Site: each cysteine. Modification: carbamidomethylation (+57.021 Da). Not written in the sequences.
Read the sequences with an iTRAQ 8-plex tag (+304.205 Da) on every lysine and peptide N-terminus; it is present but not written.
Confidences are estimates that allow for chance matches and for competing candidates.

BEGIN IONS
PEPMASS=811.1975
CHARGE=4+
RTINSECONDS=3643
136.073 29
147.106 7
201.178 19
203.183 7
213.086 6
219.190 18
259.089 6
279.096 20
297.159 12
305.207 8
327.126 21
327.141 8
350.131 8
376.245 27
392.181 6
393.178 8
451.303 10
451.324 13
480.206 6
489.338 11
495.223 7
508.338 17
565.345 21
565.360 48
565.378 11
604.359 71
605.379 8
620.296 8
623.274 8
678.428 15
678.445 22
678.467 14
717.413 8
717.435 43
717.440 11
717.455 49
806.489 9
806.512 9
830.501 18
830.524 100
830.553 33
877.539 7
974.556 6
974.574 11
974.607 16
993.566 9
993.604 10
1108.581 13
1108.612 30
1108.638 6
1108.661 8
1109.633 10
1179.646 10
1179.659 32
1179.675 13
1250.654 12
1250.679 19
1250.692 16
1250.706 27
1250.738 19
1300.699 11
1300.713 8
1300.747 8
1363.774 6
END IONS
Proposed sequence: AIDLLYDAALVSSGFTPDNPAQLGGK
Estimated probability: 99%
Chemical formula: C132[13C]14H233N35[15N]2O45
Calculated monoisotopic mass: 3240.7492 Da
Precursor mass error: +3.6 ppm
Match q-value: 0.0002
Residues whose order the peaks leave open: V11-T16, P17-N19
Assigned peaks:
mz,ion
136.073,imm(Y)
213.086,internal PD
279.096,internal YD
327.126,internal PDN
350.131,internal YDA
376.245,b1
392.181,internal LYD
393.178,internal SGFT
451.324,y1
489.338,b2
508.338,y2
565.360,y3
604.359,b3
623.274,internal PDNPAQ
678.445,y4
717.440,b4
806.512,y5
830.524,b5
877.539,y6
974.607,y7
993.604,b6
1108.612,b7
1179.659,b8
1250.692,b9
1300.713,y10
1363.774,b10

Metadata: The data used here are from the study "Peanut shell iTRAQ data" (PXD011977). Organism of origin: Arachis hypogaea. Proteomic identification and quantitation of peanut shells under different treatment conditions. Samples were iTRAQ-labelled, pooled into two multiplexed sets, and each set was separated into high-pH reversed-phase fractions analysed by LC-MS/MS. Experimental condition: run type: fraction series; material: shell; extract: high-pH reversed-phase peptide fraction; itraq channels: mixed treatment conditions. The digestion used trypsin. Spectra were acquired on TripleTOF 5600.